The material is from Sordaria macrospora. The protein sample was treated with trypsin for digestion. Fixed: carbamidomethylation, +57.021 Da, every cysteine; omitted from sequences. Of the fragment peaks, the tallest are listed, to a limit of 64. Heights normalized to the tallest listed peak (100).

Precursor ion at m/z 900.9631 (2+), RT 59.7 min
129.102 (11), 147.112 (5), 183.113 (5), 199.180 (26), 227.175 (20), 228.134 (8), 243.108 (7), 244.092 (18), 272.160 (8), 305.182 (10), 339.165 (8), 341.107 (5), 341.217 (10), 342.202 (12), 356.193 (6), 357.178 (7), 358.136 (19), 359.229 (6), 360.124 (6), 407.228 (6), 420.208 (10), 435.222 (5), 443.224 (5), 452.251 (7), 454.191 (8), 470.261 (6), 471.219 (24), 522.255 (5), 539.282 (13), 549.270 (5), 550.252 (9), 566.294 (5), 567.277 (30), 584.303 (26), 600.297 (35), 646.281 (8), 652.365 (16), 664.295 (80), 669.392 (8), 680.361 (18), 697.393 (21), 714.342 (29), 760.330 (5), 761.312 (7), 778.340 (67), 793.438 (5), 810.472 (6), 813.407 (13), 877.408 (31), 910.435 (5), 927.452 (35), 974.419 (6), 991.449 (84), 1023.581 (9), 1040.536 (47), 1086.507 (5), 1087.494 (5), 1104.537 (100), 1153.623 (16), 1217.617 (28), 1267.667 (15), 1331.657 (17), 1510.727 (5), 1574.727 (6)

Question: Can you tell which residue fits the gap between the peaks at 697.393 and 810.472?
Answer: Taking the difference yields 113.079, in agreement with leucine or isoleucine (L/I), residue mass 113.084.

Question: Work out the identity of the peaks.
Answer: 147.112: y1 +K | 305.182: y3 +SA | 420.208: y4 +D | 664.295: y6 +PM(+15.99) | 778.340: y7 +N | 877.408: y8 +V | 991.449: y9 +N | 1104.537: y10 +L | 1217.617: y11 +L | 1331.657: y12 +N | 227.175: b2 +LL | 342.202: b3 +D | 470.261: b4 +Q | 584.303: b5 +N | 697.393: b6 +L | 810.472: b7 +L | 1023.581: b9 +NV | 129.102: y1-H2O | 600.297: y6-CH4SO | 646.281: y6-H2O | 714.342: y7-CH4SO | 760.330: y7-H2O | 761.312: y7-NH3 | 813.407: y8-CH4SO | 927.452: y9-CH4SO | 974.419: y9-NH3 | 1040.536: y10-CH4SO | 1153.623: y11-CH4SO | 1267.667: y12-CH4SO | 452.251: b4-H2O | 566.294: b5-H2O | 567.277: b5-NH3 | 680.361: b6-NH3 | 793.438: b7-NH3 | 199.180: a2 | 669.392: a6 | 228.134: NL internal | 243.108: QN internal | 244.092: DQ internal | 341.217: NLL internal | 356.193: QNL internal | 357.178: LDQ internal | 358.136: DQN internal | 360.124: PM(+15.99)D internal | 471.219: LDQN internal

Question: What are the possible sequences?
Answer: LLDQNLLNVNPM(+15.99)DSAK
Probability correct: 0.99
Alternatives: none close

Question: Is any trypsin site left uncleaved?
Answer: Zero.

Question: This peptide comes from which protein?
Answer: UDP-galactose transporter (SMACR_03813, A0A8S8ZP67), residues 423 to 438.

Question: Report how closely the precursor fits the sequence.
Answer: Against the calculated m/z of 900.9617, the error is +1.6 ppm.